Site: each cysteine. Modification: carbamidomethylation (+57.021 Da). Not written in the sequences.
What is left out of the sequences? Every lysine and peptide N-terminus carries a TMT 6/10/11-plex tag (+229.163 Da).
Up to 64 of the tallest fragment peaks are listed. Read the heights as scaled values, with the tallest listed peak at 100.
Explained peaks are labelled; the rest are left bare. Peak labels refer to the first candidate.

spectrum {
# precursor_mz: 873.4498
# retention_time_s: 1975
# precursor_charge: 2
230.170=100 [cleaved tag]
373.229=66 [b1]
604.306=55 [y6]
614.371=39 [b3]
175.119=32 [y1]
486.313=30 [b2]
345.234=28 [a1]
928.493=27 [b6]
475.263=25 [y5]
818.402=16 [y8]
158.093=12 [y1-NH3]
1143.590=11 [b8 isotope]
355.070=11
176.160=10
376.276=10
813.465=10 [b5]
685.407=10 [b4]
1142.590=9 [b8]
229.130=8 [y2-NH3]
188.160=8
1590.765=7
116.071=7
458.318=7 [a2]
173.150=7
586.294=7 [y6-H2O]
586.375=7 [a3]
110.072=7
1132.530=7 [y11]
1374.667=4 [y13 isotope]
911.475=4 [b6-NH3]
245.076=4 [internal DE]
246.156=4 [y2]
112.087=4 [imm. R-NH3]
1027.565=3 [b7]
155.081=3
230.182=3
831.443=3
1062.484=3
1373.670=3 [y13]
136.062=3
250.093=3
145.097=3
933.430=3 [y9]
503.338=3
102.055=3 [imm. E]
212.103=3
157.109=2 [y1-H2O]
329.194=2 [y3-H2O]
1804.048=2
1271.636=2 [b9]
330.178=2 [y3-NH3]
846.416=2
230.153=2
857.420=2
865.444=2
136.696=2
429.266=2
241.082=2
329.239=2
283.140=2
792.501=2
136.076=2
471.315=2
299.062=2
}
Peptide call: E(+14.02)LQAQDVDEGATAR - 0.90
PTMs: methylation on E1
Molecular formula: C69[13C]4H121N20[15N]O28
Bond coverage: 11 of 13
Observed mass: 1744.885 Da
Stretches of unproven order: G10-T12

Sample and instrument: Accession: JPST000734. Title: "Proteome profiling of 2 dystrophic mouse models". Species of origin: Mus musculus. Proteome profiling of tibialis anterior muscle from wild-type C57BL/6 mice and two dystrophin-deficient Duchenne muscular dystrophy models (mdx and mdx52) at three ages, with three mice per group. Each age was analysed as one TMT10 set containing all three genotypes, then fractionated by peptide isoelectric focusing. The sample: strain: C57BL/6 background; material: tibialis anterior muscle; health: mixed: healthy and Duchenne muscular dystrophy models; time: 80 weeks of age; multiplexed genotypes: wild type, mdx, mdx52 (3 mice each); fraction: IEF fraction 18. Digestion was done with trypsin. Run on Q Exactive, fragmented with HCD.